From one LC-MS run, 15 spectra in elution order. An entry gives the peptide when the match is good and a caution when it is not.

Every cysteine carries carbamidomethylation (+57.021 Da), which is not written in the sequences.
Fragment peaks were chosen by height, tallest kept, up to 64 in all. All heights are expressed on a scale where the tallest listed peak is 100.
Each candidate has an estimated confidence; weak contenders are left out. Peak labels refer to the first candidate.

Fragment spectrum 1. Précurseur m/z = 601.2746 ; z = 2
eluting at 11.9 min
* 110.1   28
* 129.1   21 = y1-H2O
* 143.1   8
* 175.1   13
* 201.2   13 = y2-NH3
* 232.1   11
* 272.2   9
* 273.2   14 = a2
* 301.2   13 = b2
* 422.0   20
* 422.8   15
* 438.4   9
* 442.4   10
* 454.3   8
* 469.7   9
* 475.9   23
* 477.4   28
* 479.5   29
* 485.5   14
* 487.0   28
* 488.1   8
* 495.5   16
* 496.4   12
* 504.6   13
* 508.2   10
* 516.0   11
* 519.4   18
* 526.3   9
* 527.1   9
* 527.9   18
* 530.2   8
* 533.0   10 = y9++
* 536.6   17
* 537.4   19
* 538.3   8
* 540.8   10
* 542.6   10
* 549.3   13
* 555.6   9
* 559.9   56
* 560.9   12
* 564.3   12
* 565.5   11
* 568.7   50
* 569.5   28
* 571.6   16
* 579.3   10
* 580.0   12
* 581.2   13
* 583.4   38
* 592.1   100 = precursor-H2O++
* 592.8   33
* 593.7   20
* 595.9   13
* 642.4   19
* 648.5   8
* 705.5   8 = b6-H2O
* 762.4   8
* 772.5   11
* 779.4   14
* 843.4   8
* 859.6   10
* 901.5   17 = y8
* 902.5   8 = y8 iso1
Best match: HYGEHVCTAK [0.60]
Measured neutral mass: 1200.535 Da

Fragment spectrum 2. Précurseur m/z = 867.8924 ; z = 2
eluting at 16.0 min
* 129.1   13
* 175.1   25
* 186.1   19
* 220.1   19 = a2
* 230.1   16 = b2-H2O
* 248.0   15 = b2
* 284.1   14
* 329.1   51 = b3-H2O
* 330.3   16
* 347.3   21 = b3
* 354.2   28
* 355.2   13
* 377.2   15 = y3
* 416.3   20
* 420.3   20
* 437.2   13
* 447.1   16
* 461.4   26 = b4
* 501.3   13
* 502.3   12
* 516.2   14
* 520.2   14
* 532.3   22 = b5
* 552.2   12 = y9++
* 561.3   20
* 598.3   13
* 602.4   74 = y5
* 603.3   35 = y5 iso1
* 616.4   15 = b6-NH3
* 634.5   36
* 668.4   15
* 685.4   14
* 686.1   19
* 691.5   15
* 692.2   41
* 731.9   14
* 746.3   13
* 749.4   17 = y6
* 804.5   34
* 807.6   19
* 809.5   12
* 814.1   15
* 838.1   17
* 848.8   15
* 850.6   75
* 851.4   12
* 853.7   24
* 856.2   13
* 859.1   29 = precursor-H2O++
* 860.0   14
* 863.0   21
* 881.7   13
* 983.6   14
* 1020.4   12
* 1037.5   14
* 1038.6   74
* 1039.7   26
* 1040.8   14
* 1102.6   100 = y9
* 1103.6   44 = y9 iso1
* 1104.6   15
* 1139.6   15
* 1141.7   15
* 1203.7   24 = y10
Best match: CSVNATPQQM[+15.9949]PQTEK [0.90]
Formula: C69H115N21O27S2
Share of listed intensity explained: 37%
Measured neutral mass: 1733.770 Da

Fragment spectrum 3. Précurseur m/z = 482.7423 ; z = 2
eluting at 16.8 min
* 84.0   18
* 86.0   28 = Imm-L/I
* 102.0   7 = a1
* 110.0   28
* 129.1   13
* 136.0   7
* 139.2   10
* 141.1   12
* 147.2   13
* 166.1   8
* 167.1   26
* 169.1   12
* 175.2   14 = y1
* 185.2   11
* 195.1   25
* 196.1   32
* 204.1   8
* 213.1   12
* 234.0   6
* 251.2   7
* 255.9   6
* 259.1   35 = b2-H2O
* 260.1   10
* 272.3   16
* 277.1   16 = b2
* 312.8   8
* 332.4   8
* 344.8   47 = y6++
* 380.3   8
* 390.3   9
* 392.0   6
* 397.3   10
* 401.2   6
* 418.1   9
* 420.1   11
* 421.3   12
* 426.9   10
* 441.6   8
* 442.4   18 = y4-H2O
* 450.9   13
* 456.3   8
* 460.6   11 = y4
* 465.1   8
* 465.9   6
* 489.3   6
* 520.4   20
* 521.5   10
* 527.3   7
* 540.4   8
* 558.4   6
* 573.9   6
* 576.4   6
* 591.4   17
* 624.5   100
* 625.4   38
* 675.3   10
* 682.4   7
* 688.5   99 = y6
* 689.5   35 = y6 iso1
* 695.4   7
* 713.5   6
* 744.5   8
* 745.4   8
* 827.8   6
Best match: EM[+15.9949]DLSVVR [0.65]
Measured neutral mass: 963.470 Da

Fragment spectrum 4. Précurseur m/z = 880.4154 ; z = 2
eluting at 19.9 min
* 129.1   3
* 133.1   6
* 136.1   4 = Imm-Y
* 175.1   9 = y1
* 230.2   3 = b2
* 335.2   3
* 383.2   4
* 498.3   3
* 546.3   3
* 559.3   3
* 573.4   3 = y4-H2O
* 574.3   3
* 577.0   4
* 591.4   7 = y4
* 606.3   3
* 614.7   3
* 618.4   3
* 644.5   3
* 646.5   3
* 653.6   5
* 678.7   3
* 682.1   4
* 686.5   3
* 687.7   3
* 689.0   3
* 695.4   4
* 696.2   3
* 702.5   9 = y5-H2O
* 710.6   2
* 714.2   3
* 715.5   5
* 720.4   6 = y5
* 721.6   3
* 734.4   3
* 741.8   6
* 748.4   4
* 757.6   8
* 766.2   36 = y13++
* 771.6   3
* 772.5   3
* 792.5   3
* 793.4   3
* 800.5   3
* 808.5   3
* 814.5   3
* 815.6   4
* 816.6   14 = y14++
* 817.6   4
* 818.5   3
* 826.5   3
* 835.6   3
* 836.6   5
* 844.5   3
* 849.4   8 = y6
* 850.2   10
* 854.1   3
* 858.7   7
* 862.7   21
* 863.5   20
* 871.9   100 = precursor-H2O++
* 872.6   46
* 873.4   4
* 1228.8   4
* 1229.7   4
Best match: QTPAGPETEEEPYRR [0.80]
Measured neutral mass: 1758.816 Da

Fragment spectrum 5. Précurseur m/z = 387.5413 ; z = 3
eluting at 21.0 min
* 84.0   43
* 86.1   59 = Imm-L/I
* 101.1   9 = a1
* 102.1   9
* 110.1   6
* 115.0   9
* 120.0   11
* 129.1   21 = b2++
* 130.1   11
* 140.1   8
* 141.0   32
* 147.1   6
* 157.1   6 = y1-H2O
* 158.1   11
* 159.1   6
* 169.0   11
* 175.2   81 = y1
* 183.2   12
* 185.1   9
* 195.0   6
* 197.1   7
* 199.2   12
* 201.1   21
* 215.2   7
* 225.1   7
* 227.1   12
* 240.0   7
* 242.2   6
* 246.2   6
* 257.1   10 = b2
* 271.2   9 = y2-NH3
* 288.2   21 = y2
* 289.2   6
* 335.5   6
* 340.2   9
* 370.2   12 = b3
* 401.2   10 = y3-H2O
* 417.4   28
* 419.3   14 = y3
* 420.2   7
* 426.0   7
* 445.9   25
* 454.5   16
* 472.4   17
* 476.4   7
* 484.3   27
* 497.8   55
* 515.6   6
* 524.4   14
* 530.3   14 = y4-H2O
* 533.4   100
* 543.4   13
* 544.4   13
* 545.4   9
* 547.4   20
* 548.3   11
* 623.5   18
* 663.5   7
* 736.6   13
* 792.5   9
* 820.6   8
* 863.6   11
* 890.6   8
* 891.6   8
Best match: KQLQDEMLR [0.98]
Formula: C48H85N15O16S
Share of listed intensity explained: 26%
Measured neutral mass: 1159.602 Da

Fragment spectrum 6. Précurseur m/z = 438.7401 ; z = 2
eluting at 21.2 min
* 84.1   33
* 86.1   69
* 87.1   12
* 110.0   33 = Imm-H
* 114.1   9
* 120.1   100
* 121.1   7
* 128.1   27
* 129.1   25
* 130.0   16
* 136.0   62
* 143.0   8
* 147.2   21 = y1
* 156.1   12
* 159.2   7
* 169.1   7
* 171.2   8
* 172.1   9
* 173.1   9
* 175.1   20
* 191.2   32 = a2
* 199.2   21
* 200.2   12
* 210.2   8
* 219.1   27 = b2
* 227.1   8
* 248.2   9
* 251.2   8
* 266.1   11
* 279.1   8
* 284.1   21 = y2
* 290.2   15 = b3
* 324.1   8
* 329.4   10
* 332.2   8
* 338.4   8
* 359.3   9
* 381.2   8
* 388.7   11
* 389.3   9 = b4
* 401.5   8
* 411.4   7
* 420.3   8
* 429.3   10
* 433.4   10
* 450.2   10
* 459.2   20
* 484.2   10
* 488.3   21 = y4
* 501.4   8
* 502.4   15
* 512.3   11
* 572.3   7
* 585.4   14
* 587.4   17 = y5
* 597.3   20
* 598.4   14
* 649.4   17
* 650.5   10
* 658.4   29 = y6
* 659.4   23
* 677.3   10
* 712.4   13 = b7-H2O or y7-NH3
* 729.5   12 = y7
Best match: FAAVGFHK [0.90]
Formula: C43H61N11O9
Share of listed intensity explained: 23%
Measured neutral mass: 875.466 Da

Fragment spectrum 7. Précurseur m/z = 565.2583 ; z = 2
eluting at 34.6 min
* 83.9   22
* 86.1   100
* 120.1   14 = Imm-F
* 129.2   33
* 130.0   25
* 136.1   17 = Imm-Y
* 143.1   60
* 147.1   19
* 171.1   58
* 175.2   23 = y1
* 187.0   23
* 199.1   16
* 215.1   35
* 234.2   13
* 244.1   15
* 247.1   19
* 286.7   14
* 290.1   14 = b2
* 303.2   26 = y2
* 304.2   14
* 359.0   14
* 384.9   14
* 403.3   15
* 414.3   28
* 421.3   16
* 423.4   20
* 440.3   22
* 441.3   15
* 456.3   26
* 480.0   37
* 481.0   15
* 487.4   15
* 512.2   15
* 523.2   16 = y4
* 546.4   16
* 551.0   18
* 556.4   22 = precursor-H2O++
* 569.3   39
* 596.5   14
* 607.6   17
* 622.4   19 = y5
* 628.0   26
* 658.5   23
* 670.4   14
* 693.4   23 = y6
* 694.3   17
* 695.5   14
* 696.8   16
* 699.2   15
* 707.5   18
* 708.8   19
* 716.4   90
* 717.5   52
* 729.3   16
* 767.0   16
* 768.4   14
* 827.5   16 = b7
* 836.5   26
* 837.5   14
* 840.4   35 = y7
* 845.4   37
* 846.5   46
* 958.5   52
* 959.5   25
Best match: CEFAVGYQR [0.75]
Measured neutral mass: 1128.502 Da

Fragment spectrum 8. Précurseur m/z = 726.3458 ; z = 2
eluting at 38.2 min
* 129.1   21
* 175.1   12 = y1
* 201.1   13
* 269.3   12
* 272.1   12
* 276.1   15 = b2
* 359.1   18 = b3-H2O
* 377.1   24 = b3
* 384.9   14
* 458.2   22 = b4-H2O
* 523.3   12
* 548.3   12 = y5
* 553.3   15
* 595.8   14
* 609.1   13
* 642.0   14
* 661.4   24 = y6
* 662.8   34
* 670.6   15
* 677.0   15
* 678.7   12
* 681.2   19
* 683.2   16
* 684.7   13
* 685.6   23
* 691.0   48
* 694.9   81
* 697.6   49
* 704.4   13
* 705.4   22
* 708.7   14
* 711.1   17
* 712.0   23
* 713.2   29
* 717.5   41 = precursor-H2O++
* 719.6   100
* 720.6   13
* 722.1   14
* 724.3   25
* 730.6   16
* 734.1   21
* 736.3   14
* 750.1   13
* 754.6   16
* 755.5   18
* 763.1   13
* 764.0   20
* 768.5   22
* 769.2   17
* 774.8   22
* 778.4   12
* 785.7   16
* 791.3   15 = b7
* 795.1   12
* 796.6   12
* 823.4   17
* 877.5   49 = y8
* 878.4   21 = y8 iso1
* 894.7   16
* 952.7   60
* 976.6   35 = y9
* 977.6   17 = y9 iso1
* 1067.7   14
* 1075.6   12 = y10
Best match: CDTVVSEISTGQR [0.80]
Measured neutral mass: 1450.677 Da

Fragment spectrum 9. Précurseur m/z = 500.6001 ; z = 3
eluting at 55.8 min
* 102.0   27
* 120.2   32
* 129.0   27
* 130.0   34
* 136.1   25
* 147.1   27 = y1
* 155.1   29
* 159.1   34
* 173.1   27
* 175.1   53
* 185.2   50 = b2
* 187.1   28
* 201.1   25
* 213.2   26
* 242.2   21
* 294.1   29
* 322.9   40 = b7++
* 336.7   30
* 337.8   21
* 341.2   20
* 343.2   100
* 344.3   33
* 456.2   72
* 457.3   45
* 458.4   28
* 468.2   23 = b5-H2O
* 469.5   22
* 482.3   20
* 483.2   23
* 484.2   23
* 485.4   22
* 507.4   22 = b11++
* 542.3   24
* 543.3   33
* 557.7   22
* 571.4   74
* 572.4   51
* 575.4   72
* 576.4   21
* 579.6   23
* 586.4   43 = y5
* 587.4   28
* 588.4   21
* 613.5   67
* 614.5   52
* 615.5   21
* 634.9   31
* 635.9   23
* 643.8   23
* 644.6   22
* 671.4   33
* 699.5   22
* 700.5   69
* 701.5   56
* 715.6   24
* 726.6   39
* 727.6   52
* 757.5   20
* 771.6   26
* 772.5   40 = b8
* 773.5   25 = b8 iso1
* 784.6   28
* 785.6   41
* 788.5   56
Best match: [+42.0106]-AAATETGQAAVPSRK [0.50] / VEDRGARETPGGVR at M+1 [0.15]
More than one sequence is compatible with the scan.
Measured neutral mass: 1498.778 Da

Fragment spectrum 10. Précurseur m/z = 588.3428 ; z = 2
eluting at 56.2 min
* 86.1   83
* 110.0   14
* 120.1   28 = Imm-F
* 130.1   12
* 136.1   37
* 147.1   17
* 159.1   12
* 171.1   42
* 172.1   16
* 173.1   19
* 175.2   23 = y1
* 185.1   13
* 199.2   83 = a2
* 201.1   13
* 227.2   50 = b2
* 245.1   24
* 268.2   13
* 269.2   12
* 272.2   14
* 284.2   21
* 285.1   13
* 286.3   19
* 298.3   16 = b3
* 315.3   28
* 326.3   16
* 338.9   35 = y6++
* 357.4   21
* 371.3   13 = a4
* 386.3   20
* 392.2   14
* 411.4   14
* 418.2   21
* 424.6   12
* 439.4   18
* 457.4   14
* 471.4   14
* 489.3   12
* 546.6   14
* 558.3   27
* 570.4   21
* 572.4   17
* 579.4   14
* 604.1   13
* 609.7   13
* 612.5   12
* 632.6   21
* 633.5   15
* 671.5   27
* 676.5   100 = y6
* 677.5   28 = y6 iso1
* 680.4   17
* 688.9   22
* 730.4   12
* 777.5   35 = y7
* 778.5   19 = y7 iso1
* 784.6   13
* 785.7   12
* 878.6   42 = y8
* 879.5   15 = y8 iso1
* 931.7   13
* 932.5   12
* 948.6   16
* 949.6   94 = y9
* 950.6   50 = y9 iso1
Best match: ILATTPSAVFR [0.90]
Formula: C54H90N14O15
Share of listed intensity explained: 41%
Measured neutral mass: 1174.671 Da

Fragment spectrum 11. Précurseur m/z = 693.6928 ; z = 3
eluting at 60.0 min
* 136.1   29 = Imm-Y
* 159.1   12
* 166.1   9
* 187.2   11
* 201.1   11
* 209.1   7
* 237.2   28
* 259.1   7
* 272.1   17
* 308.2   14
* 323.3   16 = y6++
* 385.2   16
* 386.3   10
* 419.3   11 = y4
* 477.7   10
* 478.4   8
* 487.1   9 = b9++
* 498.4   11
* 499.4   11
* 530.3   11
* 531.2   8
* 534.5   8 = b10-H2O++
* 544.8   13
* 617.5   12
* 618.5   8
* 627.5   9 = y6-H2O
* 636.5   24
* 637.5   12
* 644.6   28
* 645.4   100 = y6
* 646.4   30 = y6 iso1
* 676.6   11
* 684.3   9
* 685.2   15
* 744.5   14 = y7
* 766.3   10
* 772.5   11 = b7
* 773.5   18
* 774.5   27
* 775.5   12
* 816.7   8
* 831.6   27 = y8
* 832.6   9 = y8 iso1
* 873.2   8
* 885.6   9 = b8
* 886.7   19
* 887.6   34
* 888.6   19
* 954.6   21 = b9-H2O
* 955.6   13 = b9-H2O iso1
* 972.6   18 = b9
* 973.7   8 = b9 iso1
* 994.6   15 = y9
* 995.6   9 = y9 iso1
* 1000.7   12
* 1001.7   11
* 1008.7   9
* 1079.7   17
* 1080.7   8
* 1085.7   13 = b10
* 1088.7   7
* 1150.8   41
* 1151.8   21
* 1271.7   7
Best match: NSVKVDELSLYSVPEGQSK [0.98]
Formula: C90H147N23O33
Share of listed intensity explained: 38%
Measured neutral mass: 2078.057 Da

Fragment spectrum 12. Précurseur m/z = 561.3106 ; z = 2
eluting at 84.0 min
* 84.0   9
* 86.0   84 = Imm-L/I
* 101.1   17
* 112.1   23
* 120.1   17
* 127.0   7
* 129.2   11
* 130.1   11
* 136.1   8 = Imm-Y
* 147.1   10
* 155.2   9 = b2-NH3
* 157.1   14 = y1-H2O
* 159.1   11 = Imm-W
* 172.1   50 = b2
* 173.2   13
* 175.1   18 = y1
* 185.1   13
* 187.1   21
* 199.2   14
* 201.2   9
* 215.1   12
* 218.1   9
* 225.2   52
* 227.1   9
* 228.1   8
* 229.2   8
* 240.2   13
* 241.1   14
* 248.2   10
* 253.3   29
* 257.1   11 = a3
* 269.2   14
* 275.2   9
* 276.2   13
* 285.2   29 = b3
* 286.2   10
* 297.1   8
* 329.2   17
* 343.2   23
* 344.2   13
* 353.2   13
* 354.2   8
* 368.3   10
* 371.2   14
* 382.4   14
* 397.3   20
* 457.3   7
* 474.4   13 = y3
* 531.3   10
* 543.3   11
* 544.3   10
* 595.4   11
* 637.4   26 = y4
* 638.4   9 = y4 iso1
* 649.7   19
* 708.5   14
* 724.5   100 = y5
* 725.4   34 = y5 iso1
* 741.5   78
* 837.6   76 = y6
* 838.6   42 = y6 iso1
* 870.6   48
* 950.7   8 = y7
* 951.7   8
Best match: GNILSYWIR [0.90]
Formula: C53H80N14O13
Share of listed intensity explained: 42%
Measured neutral mass: 1120.607 Da

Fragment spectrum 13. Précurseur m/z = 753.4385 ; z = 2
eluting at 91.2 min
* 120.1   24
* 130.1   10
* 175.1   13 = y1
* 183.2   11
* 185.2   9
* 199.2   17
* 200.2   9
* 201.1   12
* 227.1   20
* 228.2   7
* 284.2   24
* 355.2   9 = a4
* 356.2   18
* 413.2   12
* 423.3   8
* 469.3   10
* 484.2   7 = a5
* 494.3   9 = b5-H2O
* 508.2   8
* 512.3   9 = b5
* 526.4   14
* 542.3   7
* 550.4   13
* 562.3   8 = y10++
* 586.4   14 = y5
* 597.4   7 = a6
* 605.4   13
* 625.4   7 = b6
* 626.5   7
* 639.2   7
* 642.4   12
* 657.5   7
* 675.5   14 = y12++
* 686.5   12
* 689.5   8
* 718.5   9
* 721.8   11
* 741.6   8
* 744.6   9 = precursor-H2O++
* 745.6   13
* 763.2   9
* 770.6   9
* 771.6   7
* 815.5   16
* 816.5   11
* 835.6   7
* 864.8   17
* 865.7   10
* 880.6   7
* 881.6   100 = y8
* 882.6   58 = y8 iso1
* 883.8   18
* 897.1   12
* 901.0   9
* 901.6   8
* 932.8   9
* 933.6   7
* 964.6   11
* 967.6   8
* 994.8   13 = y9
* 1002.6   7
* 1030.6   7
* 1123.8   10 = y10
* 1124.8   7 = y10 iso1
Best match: VGPEELPVVGQLLR [0.95]
Formula: C68H116N18O20
Share of listed intensity explained: 36%
Measured neutral mass: 1504.862 Da

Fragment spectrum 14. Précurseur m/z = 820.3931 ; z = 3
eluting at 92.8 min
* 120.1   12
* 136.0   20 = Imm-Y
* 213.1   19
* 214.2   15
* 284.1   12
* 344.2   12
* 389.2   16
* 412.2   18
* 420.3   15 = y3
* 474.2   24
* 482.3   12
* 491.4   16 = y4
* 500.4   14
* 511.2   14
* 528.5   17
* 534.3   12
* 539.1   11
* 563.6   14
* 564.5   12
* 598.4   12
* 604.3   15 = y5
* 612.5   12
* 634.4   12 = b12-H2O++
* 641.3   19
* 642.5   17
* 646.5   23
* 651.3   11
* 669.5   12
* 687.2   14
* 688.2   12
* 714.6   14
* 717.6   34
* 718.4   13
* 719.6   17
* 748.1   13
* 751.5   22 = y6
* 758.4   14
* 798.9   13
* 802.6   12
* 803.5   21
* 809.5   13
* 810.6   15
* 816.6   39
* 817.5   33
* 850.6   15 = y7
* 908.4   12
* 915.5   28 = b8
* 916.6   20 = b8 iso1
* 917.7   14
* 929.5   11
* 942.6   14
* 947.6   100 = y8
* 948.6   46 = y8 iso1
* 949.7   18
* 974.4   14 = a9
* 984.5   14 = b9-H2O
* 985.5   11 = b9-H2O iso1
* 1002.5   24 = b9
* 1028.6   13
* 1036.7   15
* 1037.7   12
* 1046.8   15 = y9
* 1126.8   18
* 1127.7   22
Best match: FYDM[+15.9949]AAEASPDAQVPVFLALCK [0.90]
Formula: C111H167N25O34S2
Share of listed intensity explained: 34%
Measured neutral mass: 2458.157 Da

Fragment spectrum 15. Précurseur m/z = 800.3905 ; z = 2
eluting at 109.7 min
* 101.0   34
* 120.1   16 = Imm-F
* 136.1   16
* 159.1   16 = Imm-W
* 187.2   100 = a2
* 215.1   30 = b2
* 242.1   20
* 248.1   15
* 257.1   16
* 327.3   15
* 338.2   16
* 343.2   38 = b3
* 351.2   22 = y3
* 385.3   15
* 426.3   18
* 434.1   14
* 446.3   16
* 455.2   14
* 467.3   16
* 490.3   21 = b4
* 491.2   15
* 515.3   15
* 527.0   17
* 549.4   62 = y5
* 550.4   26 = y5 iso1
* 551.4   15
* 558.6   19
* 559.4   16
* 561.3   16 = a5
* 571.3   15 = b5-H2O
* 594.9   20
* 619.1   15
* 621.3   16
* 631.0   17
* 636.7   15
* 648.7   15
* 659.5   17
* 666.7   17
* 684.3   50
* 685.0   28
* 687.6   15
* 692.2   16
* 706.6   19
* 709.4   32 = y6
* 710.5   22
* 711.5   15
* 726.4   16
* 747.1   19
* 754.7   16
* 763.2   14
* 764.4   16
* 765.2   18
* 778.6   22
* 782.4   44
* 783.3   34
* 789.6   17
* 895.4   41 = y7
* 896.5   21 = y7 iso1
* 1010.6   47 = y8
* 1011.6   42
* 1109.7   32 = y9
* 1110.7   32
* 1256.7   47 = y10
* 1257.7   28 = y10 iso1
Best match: TIQFVDWCPTGFK at M+1 [0.90]
Formula: C75H107N17O20S
Share of listed intensity explained: 40%
Measured neutral mass: 1598.766 Da (M+1 peak)

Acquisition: Proteolytic enzyme: trypsin. Acquisition was done on Orbitrap Eclipse. Expect fragment mass errors of up to 0.5 m/z.